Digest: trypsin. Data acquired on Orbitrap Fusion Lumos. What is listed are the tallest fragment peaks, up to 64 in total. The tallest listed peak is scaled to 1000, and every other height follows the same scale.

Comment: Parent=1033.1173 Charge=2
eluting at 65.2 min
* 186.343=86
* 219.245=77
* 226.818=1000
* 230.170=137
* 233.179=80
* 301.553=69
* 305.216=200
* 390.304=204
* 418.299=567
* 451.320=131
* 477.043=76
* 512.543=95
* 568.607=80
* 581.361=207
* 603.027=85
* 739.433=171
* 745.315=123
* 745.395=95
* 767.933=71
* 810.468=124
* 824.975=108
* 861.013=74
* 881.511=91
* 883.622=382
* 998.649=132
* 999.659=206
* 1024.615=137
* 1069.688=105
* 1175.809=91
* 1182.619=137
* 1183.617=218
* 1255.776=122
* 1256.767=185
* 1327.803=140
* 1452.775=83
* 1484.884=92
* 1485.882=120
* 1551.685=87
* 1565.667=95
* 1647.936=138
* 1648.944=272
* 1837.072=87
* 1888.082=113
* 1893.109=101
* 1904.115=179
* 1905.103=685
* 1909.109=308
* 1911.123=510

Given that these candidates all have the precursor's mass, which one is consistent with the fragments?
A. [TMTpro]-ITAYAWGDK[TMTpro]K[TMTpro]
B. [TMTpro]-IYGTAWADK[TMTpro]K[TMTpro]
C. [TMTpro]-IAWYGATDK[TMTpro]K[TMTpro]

Candidate B. How many b and y ions match? 6 for A, 12 for B and 6 for C.

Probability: 99%
Peak annotations: 305.216 tag ion | 390.304 a1 | 418.299 b1 | 451.320 y1 | 581.361 b2 | 739.433 b4 | 810.468 b5 | 883.622 y2 | 998.649 y3 | 1069.688 y4 | 1182.619 b8 | 1255.776 y5 | 1484.884 y8 | 1485.882 y8+i | 1647.936 y9 | 1648.944 y9+i